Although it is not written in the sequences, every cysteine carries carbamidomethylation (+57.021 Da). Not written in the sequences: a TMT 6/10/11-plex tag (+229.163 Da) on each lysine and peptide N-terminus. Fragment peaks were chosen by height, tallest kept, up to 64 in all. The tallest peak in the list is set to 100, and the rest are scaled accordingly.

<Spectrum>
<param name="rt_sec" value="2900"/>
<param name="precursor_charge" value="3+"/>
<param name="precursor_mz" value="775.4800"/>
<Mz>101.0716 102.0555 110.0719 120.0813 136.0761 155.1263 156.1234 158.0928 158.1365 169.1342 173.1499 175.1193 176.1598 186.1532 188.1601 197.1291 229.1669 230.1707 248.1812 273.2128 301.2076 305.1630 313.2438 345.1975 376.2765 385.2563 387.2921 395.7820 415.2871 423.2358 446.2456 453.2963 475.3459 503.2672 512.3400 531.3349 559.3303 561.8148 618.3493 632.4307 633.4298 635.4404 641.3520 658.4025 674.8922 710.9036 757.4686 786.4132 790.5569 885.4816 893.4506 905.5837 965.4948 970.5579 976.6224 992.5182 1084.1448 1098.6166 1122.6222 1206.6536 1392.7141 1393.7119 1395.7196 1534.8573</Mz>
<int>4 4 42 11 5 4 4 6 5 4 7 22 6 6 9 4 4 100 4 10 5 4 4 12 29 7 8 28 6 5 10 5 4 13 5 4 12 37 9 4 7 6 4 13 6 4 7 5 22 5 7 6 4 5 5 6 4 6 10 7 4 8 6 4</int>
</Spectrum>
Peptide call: ASDKFDIIADGKK
Confidence: strong, 90%
Mods: only the fixed ones
Chemical formula: C94[13C]16H182N20[15N]4O29
Intensity explained: 46%
Residues whose order the peaks leave open: S2-D3, K4-D6, G11-K12
Peak labels:
* 376.2765 = y1
* 790.5569 = y3
* 395.7820 = y3++
* 905.5837 = y4
* 453.2963 = y4++
* 976.6224 = y5
* 301.2076 = b1
* 503.2672 = b3
* 1122.6222 = b6
* 561.8148 = b6++
* 674.8922 = b8++
* 1534.8573 = b10
* 273.2128 = a1
* 120.0813 = F immonium
* 230.1707 = whole tag
Further peaks fit a co-eluting peptide: DTIVVNAGETFR (2+), giving y1 175.1193, y3 423.2358, b2 446.2456, b3 559.3303, b4 658.4025, b5 757.4686, y8 893.4506, y9 992.5182, y11 1206.6536

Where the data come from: In terms of species, the sample is from Mus musculus. The sample: material: skeletal muscle. The peptides result from digestion with trypsin. Which instrument? Q Exactive HF.